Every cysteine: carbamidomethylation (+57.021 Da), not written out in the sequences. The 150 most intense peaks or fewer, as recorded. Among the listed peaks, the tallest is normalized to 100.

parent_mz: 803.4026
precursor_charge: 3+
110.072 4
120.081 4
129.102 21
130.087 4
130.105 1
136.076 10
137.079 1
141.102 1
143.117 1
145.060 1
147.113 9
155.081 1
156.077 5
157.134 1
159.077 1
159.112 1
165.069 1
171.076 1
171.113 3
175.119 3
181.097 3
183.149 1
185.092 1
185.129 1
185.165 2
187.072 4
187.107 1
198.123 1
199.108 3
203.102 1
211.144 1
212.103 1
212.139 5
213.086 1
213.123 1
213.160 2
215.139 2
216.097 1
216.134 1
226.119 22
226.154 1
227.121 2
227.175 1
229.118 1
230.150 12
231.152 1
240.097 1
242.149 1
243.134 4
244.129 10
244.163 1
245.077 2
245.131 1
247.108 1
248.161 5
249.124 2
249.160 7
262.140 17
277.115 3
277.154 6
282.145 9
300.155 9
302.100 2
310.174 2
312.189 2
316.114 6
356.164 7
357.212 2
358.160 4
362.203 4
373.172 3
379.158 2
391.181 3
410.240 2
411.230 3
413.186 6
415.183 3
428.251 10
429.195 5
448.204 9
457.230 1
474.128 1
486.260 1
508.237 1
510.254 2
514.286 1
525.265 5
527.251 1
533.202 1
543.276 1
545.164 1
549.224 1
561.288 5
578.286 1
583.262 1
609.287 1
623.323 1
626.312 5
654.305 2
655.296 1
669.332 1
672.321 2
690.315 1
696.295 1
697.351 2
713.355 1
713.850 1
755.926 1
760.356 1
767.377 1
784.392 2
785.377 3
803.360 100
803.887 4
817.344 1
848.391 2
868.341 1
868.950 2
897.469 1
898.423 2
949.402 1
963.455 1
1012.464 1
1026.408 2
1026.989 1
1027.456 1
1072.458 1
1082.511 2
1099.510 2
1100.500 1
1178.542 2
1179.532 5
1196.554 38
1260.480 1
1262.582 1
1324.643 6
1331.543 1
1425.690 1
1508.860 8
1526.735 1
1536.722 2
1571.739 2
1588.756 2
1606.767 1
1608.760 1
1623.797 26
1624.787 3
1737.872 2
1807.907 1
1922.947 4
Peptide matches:
- GSVLEDALPTTKPSNNSATYNTK	almost certain, 99%
Modified residues: none
Formula: C102H166N28O39
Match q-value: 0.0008
Measured neutral mass: 2407.186 Da
Peak labels: 1196.55 = y11; 1623.80 = y15; 226.12 = b3-H2O; 129.10 = y1-H2O; 230.15 = y2-H2O; 244.13 = b3; 428.25 = int. PTTK; 136.08 = immonium Y; 147.11 = y1; 300.16 = int. DAL; 1324.64 = y12; 316.11 = int. EDA; 429.20 = int. LEDA; 525.27 = y4; 248.16 = y2; 626.31 = y5; 1179.53 = y11-NH3; 1922.95 = y18; 187.07 = int. DA; 362.20 = y3; 243.13 = int. LE; 358.16 = int. LED; 130.09 = y1-NH3; 1624.79 = y15 isotope; 181.10 = int. PT-H2O; 199.11 = int. PT; 171.11 = int. PT-CO; 357.21 = b4; 185.17 = int. VL-CO; 784.39 = y7; 245.08 = int. ED; 227.12 = b3-H2O isotope; 1178.54 = y11-H2O; 312.19 = int. LPT; 379.16 = int. TYN; 1099.51 = y10; 697.35 = y6; 898.42 = y8; 213.16 = int. VL; 654.31 = b7-H2O; 215.14 = int. LE-CO; 868.95 = y16 2+; 672.32 = b7; 1807.91 = y17; 713.36 = y13 2+; 157.13 = int. AL-CO; 1012.46 = y9; 159.08 = int. SA; 1526.74 = y14; 185.13 = int. AL; 183.15 = int. LP-CO; 231.15 = y2-H2O isotope; 185.09 = int. PS; 216.10 = int. NT; 130.11 = y1-H2O isotope; 145.06 = b2; 203.10 = int. TT; 211.14 = int. LP; 216.13 = a3; 508.24 = y4-NH3; 609.29 = y5-NH3; 226.15 = int. KP; 187.11 = int. SV; 1425.69 = y13; 159.11 = int. SV-CO; 583.26 = b6-H2O; 245.13 = b3 isotope; 486.26 = b5; 1606.77 = y15-NH3; 457.23 = int. VLED; 137.08 = immonium Y isotope

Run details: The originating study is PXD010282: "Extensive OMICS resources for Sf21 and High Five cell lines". The study's record names Spodoptera frugiperda and Trichoplusia ni. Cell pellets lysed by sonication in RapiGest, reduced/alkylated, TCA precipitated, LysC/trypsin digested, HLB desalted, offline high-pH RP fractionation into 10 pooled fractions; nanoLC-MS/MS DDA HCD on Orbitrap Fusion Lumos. Conditions of this sample: strain: Sf21; material: cells; extract: tryptic peptides, high pH reversed-phase prefractionated; method: MaxQuant Andromeda peak list, HCD FTMS. Peptides were produced with trypsin as the protease. Where isotope peaks gave a fragment's charge, it was converted to its singly charged m/z.